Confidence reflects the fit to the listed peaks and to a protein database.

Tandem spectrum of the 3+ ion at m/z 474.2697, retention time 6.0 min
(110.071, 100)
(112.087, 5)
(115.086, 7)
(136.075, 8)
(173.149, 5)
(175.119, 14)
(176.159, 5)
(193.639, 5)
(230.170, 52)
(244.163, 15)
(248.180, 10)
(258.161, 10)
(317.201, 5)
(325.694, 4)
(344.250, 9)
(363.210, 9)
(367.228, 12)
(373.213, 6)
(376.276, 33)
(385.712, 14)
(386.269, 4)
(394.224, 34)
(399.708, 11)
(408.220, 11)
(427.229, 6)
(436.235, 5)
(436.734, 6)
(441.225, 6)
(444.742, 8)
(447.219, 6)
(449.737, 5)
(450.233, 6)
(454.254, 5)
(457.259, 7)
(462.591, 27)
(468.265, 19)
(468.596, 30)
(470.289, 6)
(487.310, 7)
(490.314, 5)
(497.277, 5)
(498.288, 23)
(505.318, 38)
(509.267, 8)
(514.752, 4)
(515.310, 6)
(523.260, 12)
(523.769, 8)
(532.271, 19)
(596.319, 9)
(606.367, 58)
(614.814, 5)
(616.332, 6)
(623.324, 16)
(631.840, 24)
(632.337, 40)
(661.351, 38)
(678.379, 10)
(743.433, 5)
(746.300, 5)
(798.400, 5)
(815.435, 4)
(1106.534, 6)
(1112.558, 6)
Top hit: (+229.16)-REYHTEK(+229.16)
Posterior probability: 99%
PTMs: a TMT 6/10/11-plex tag on the N-terminus and a TMT 6/10/11-plex tag on K7
Theoretical neutral mass: 1419.7876 Da
Matched intensity: 59%
Bonds covered: 6 of 6
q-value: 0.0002
From protein: Fibrinogen alpha chain (FGA, P02671)
Taxon: Homo sapiens
Neutral mass: 1419.787 Da
Residues the ladder does not order: none
Peak identities:
H immonium	110.071
R-17 immonium	112.087
Y immonium	136.075
b1^2	193.639
whole tag	230.170
b2^2	258.161
y4-18^2	363.210
y1	376.276
b1	386.269
b4-17^2	399.708
b4^2	408.220
y5-18^2	444.742
b5-18^2	449.737
b5-17^2	450.233
parent-18^3	468.265
parent-17^3	468.596
a2	487.310
b2-17	498.288
y2	505.318
y6-18^2	509.267
b6-17^2	514.752
b2	515.310
b6^2	523.260
y3	606.367
b3-17	661.351
b3	678.379
y4	743.433
b4-17	798.400
b4	815.435

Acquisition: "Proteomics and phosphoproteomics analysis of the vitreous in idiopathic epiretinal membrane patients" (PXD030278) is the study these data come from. Sample source (organism): Homo sapiens. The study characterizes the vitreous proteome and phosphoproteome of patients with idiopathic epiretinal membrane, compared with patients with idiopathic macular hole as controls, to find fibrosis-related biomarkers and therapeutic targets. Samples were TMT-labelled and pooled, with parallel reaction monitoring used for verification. Sample conditions: material: vitreous humor. The digestion used trypsin. The spectra come from Orbitrap Exploris 480, and fragmentation was by HCD.